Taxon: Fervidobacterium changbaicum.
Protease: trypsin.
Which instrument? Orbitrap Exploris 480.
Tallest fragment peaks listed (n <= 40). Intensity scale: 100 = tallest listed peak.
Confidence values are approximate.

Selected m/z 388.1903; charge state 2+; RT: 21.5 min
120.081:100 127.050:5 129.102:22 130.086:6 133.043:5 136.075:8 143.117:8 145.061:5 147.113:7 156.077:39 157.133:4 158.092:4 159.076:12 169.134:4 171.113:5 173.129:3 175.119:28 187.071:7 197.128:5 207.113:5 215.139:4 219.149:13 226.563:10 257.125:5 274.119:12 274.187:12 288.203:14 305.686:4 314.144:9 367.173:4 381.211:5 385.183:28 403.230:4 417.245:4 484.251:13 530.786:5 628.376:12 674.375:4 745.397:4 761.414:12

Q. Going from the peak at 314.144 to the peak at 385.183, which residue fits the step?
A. The residue mass of alanine (A) is 71.037, which matches the gap of 71.039.

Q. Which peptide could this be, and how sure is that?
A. GSFVAGTH
P(correct): 99%

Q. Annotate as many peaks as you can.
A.
156.077	y1
257.125	y2
314.144	y3
385.183	y4
484.251	y5
145.061	b2
367.173	y4-H2O
127.050	b2-H2O
274.119	b3-H2O
143.117	VA-CO internal
159.076	GT internal
171.113	VA internal
120.081	immonium F

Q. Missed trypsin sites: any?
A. There are none.

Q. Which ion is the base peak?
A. For m/z 120.081, the assignment is immonium F: the immonium ion of phenylalanine.

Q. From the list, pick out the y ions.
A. y1, y2, y3, y4 and y5.